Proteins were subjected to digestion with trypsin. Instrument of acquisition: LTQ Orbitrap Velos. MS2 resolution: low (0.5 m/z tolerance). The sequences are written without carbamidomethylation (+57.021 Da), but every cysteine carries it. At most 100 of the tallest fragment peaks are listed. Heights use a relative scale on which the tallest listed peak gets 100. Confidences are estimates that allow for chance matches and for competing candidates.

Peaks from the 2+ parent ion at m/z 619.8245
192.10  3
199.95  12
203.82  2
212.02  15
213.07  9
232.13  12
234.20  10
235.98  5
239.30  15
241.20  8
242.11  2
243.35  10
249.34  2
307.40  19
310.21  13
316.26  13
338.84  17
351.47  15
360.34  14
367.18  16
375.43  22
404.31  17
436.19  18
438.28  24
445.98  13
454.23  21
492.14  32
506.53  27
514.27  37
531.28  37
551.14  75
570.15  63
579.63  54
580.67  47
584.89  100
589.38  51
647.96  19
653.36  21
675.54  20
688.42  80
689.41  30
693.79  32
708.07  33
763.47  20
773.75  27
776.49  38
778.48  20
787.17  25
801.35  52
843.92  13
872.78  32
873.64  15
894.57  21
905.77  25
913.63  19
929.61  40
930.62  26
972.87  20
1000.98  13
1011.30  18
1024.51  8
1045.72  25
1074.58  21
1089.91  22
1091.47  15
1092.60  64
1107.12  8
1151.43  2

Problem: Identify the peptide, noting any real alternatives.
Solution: {"YPSVLQLAGYQ": "90%"}

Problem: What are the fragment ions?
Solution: 310.21: y2; 367.18: y3; 438.28: y4; 551.14: y5; 688.42: b6; 689.41: b6 iso1; 801.35: b7; 872.78: b8; 873.64: b8 iso1; 929.61: b9; 930.62: b9 iso1; 1074.58: b10-H2O; 1092.60: b10

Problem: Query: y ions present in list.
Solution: y2, y3, y4 and y5.

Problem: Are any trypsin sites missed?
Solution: Missed cleavages: none.